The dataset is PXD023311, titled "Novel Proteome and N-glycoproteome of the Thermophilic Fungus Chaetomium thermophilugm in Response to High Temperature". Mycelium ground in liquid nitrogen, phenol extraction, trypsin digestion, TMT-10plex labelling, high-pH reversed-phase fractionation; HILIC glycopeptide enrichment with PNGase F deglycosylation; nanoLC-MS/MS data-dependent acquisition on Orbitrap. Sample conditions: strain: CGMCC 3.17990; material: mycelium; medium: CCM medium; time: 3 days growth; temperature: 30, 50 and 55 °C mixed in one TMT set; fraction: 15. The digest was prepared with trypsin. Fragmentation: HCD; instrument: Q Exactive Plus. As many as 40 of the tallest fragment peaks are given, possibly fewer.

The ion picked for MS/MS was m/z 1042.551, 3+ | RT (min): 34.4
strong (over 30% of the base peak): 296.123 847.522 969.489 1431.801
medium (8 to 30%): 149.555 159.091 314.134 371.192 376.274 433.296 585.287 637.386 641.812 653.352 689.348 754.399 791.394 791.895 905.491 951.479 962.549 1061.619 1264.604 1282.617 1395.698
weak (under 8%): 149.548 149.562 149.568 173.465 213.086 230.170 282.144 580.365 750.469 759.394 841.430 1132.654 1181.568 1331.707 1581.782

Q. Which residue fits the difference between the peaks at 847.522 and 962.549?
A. The residue matching the gap of 115.027 is aspartate (D), residue mass 115.027.

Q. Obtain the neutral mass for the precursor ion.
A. The calculation (m/z − 1.00728) × 3 returns 3124.631 Da.

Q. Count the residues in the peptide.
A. The peptide is 24 residues long.

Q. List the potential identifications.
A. [TMT6plex]-M[Oxidation]LYTSQPDTIWIPTTAVDPLGFGK[TMT6plex] (high)

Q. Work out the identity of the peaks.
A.
847.522 → y6
969.489 → b6
1431.801 → y12
296.123 → internal PDT-H2O
159.091 → immonium W
962.549 → y7
637.386 → y4
314.134 → internal PDT
905.491 → b6-CH4SO
1395.698 → b10
1061.619 → y8
433.296 → y2
1264.604 → b9-H2O
951.479 → b6-H2O
754.399 → b4
1282.617 → b9
371.192 → internal PTTA
585.287 → internal PTTAVD
653.352 → b3
376.274 → y1
230.170 → whole tag
1132.654 → y9
580.365 → y3
841.430 → b5
1181.568 → b8
213.086 → internal PD
1331.707 → b10-CH4SO
750.469 → y5
1581.782 → b11

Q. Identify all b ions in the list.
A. b3, b4, b5, b6, b8, b9, b10 and b11.

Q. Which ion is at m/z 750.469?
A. That's y5 at m/z 750.469, in other words the last 5 residues (LGFGK), charge 1+.

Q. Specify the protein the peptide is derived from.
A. Uncharacterized protein (CTHT_0071030, G0SFJ2, Chaetomium thermophilum), residues 1 to 24.